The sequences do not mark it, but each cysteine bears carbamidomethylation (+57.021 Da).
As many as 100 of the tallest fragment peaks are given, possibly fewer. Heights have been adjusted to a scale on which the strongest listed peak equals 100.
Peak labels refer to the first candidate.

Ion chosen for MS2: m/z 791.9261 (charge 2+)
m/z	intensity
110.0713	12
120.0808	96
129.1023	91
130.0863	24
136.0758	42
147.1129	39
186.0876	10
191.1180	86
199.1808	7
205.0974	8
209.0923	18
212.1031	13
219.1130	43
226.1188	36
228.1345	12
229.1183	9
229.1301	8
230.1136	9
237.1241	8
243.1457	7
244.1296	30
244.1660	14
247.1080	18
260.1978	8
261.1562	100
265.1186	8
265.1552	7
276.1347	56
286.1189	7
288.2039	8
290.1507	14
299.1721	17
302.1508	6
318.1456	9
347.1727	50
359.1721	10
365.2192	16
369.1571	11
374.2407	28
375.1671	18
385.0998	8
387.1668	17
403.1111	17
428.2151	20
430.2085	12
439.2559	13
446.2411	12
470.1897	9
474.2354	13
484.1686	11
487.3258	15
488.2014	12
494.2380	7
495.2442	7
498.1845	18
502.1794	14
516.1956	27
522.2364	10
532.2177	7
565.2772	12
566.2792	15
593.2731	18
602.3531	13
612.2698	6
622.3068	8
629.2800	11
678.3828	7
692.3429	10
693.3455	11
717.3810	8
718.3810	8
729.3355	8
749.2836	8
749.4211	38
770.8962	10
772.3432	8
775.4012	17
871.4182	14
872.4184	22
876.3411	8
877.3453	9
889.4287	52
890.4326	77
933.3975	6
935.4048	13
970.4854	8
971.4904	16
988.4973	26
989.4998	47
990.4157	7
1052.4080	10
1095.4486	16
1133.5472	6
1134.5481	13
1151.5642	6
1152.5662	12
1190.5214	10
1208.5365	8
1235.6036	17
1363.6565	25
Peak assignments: 147.1129 y1, 261.1562 y2, 374.2407 y3, 487.3258 y4, 244.1296 b2, 375.1671 b3, 129.1023 y1-H2O, 130.0863 y1-NH3, 243.1457 y2-H2O, 226.1188 b2-H2O, 347.1727 a3
Match: KDMS[+79.9663]ELAKLLLNK
Confidence: 99%
Other candidates: -
Molecular formula: C66H120N17O23PS
Bonds covered: 6 of 12
Stretches of unproven order: K1-D2, S4-L9

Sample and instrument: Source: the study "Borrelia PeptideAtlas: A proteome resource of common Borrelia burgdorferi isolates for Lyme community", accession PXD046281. Sampled organism(s): Borreliella burgdorferi. Sample conditions: run type: fraction series; strain: B31-5A4; extract: total proteome, high pH reversed-phase fractionation; fraction: fraction 10.